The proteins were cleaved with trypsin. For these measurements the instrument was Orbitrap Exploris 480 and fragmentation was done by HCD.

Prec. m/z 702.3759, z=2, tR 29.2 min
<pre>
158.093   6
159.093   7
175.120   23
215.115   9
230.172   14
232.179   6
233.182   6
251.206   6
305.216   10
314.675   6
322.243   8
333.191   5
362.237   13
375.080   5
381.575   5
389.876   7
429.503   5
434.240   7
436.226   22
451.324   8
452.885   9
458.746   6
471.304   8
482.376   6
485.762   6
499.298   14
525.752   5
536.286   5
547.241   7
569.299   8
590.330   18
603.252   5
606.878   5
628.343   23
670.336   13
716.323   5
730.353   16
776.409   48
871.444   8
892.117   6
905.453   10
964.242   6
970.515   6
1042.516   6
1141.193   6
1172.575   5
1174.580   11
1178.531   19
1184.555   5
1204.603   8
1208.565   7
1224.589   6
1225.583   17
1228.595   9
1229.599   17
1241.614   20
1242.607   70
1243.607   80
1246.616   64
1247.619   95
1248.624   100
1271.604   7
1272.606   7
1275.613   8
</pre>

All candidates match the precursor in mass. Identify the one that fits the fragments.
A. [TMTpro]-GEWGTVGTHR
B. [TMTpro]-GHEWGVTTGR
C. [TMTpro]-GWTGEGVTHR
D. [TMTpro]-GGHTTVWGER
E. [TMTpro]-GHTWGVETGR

The answer is B. Count of matched b and y ions: 4 for A, 15 for B, 4 for C, 4 for D and 8 for E.

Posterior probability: 99%
Fragment matches: 175.120 (y1), 333.191 (y3), 434.240 (y4), 590.330 (y6), 776.409 (y7), 905.453 (y8), 1042.516 (y9), 362.237 (b1), 499.298 (b2), 628.343 (b3), 871.444 (b5), 436.226 (b5^2), 970.515 (b6), 485.762 (b6^2), 536.286 (b7^2), 158.093 (y1-NH3), 215.115 (y2-NH3), 471.304 (a2), 159.093 (imm W), 305.216 (intact tag)